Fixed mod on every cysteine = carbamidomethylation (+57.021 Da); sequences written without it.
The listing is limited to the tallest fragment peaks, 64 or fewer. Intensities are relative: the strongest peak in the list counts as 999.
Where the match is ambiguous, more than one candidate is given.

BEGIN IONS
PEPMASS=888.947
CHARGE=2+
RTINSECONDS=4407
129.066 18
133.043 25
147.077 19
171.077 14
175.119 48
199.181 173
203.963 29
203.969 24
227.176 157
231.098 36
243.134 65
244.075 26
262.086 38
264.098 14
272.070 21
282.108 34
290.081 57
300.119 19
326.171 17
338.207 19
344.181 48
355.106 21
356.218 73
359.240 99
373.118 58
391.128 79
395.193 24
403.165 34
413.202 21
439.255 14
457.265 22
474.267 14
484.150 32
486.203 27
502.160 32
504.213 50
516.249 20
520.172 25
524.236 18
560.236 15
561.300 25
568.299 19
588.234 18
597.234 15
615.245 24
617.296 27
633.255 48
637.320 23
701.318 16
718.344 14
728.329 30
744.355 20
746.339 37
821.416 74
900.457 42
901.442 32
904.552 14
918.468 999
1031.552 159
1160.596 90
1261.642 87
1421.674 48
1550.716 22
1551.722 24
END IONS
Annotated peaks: 133.043: C(cam) immonium, 175.119: y1, 199.181: a2, 227.176: b2, 231.098: internal TE, 243.134: internal LE, 244.075: internal CT-H2O, 262.086: internal CT, 272.070: internal EC-H2O, 290.081: internal EC, 326.171: internal TEL-H2O, 338.207: b3-H2O, 344.181: internal TEL, 356.218: b3, 359.240: y3, 373.118: internal ECT-H2O, 391.128: internal ECT, 403.165: internal LEC, 474.267: y4, 504.213: internal LECT, 516.249: b4, 520.172: internal ECTE, 560.236: internal PPYSD, 561.300: y5, 617.296: b5, 718.344: a6, 728.329: b6-H2O, 746.339: b6, 821.416: y7, 900.457: y8-H2O, 901.442: y8-NH3, 918.468: y8, 1031.552: y9, 1160.596: y10, 1261.642: y11, 1421.674: y12, 1550.716: y13, 1551.722: y13 isotope
Peptide call: LLECTELPPYSDAIR
P(correct): 0.99
Modifications: only the fixed ones
Bonds covered: 11 of 14
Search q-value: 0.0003
Cleavage: one end was not made by the enzyme
Stretches of unproven order: P9-Y10, A13-I14

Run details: Proteolysis: trypsin. Mass spectrometer: Q Exactive.